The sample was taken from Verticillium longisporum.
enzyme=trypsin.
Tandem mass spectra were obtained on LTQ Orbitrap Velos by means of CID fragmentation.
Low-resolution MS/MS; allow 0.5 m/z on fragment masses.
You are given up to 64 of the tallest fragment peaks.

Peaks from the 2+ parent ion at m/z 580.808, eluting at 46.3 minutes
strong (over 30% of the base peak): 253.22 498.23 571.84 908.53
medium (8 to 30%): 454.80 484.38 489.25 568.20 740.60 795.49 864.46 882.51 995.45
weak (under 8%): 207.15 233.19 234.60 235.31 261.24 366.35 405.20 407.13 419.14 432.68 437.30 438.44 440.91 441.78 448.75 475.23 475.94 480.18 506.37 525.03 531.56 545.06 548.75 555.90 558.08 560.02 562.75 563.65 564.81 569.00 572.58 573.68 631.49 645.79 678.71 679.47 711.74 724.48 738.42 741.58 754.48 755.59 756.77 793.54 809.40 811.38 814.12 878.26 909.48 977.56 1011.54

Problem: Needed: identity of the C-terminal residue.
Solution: It is phenylalanine (F).

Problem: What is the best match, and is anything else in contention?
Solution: VGLHGPYALSF (0.99)

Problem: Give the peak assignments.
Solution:
ion	m/z
b9	908.53
precursor-H2O^2+	571.84
y2	253.22
b10^2+	498.23
b10	995.45
b8	795.49
b9^2+	454.80
b7	724.48
y10^2+	531.56
b4	407.13
b9 isotope	909.48
y7	754.48
y3	366.35
b10-H2O	977.56

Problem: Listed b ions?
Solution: b4, b7, b8, b9 and b10.

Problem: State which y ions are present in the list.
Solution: y2, y3, y7 and y10.

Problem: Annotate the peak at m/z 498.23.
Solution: The m/z 498.23 peak is b10^2+, meaning the first 10 residues (VGLHGPYALS), charge 2+.

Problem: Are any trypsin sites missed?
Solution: Missed cleavages: none.